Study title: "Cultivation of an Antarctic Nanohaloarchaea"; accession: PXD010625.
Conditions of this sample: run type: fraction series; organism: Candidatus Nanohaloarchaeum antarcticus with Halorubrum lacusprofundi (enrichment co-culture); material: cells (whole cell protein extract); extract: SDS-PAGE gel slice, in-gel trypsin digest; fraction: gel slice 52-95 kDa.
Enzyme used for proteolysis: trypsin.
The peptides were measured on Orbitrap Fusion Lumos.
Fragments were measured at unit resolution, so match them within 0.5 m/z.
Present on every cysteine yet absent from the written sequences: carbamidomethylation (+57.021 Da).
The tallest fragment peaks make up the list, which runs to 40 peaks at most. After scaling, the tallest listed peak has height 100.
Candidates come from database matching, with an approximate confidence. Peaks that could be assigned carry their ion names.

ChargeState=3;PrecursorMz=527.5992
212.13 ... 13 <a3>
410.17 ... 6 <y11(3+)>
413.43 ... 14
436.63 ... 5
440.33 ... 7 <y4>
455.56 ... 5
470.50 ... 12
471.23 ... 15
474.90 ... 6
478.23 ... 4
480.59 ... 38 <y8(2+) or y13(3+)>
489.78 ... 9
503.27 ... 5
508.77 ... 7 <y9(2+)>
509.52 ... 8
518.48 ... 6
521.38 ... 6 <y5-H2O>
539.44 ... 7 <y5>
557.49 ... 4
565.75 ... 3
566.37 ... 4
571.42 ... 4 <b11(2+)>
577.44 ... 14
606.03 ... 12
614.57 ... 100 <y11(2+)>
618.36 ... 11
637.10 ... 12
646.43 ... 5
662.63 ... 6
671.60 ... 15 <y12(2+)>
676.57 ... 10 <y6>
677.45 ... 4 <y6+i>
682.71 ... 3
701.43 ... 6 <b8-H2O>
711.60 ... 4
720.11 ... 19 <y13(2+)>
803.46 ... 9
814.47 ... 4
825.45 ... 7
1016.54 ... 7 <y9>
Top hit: AAPNPNGPWHVGHAR (99%)
Molecular formula: C70H101N25O18; Calculated monoisotopic mass: 1579.7756 Da; Matched intensity: 57%; Cleavages seen: 7 of 14